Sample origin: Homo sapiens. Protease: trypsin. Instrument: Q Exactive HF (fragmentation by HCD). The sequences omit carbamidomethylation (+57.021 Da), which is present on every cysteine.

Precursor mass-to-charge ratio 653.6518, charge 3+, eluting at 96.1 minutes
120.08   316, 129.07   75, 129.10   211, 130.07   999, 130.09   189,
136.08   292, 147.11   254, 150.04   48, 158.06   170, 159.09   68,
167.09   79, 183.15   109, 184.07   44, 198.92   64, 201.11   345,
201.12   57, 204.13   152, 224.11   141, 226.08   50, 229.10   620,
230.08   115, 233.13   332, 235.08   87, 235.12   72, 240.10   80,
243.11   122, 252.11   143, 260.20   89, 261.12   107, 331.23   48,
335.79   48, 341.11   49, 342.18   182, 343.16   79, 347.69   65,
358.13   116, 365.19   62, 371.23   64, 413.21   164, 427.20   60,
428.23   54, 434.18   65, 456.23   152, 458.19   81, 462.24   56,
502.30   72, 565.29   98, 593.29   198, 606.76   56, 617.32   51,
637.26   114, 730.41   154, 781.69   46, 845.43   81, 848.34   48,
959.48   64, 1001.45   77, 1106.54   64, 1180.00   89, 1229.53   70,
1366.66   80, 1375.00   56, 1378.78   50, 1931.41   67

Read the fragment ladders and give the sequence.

The precursor, m/z 653.6518 with charge state 3+, has neutral mass 1957.934 Da.

Starting from water plus a proton (19.018), the y series reads from the C-terminus:
y1 147.11: +128.09 = K
y2 260.20: +113.09 = L/I
y4 502.30: +242.10 = a gap that may be N + Q (this step gives no order)
y5 617.32: +115.02 = D
y6 730.41: +113.09 = L/I
y7 845.43: +115.02 = D
y8 959.48: +114.05 = N
y9 1106.54: +147.06 = F
y11 1366.66: +260.12 = a gap that may be L/I + M(+15.99), or P + Y (this step gives no order)
Gap between the last y ion and the whole peptide (MH+): 592.28 = a gap (residues unknown)

Reading from the N-terminal end, the b series starts at a proton (1.007):
b1 158.06: +157.05 = M with the terminal +26.02
b2 229.10: +71.04 = A
b3 342.18: +113.08 = L/I
b4 456.23: +114.05 = N
b5 593.29: +137.06 = H

These steps get as far as [+26.0157]-MALNH[260.12 Da]FNDLD[242.10 Da]LK, leaving the gaps open. I and L are not distinguished.

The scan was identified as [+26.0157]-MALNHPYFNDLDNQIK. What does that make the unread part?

- PY: calculated 260.116, observed 260.12
- NQ: calculated 242.102, observed 242.10
The peptide's calculated mass is 1957.936 Da.

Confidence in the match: 0.90
Peak labels: 120.08 [immonium F], 129.10 [y1-18], 130.07 [a1], 130.09 [y1-17], 136.08 [immonium Y], 147.11 [y1], 158.06 [b1], 201.11 [a2], 224.11 [internal NH-28], 229.10 [b2], 230.08 [internal ND], 233.13 [internal PY-28], 235.12 [internal HP], 243.11 [internal NQ], 252.11 [internal NH], 260.20 [y2], 261.12 [internal PY], 342.18 [b3], 343.16 [internal NDL], 358.13 [internal DNQ], 365.19 [internal LNH], 371.23 [y3-17], 427.20 [b7^2], 428.23 [a4], 456.23 [b4], 458.19 [internal NDLD], 462.24 [internal LNHP], 502.30 [y4], 565.29 [a5], 593.29 [b5], 606.76 [b10-17^2], 617.32 [y5], 637.26 [internal PYFND], 730.41 [y6], 845.43 [y7], 959.48 [y8], 1106.54 [y9], 1366.66 [y11]